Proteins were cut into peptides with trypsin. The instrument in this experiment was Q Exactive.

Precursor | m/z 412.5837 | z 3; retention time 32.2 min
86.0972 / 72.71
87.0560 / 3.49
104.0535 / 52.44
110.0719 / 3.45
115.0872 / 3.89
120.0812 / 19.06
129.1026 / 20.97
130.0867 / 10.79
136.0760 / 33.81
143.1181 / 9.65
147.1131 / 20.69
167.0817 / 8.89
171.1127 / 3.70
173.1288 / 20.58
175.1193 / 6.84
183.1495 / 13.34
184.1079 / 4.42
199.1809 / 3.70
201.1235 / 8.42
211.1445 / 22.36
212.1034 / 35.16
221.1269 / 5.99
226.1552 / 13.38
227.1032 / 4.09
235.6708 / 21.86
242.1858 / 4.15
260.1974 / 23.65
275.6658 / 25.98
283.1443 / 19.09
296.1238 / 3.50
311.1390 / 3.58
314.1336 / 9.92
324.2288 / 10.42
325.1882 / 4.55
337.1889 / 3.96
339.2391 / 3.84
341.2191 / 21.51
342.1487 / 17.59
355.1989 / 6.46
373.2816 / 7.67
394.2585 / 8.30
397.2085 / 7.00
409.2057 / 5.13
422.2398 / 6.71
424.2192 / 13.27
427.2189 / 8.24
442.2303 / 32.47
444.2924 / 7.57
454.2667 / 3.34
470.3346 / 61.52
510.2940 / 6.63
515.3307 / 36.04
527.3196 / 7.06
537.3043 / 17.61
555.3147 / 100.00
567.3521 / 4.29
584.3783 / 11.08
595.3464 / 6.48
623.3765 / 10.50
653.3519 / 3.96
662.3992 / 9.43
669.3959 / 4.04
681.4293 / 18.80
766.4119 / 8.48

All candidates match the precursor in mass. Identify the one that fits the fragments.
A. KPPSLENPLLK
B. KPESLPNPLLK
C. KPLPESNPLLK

Pick B, KPESLPNPLLK.

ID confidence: 0.99
Marked peaks: 86.0972 [Imm-L/I]; 87.0560 [Imm-N]; 129.1026 [y1-H2O+]; 130.0867 [y1-NH3+]; 147.1131 [y1+]; 173.1288 [int. SL-CO]; 183.1495 [int. LP-CO]; 184.1079 [int. PN-CO]; 201.1235 [int. SL]; 211.1445 [int. LP]; 212.1034 [int. PN]; 226.1552 [b2+]; 227.1032 [int. PE]; 235.6708 [y4++]; 242.1858 [y2-H2O+]; 260.1974 [y2+]; 296.1238 [int. PES-H2O]; 314.1336 [int. PES]; 324.2288 [int. PLL]; 325.1882 [int. LPN]; 337.1889 [b3-H2O+]; 341.2191 [y6++]; 355.1989 [b3+]; 373.2816 [y3+]; 422.2398 [int. LPNP]; 424.2192 [b4-H2O+]; 427.2189 [int. PESL]; 442.2303 [b4+]; 470.3346 [y4+]; 527.3196 [a5+]; 537.3043 [b5-H2O+]; 555.3147 [b5+]; 567.3521 [y5-NH3+]; 584.3783 [y5+]; 681.4293 [y6+]; 766.4119 [b7+]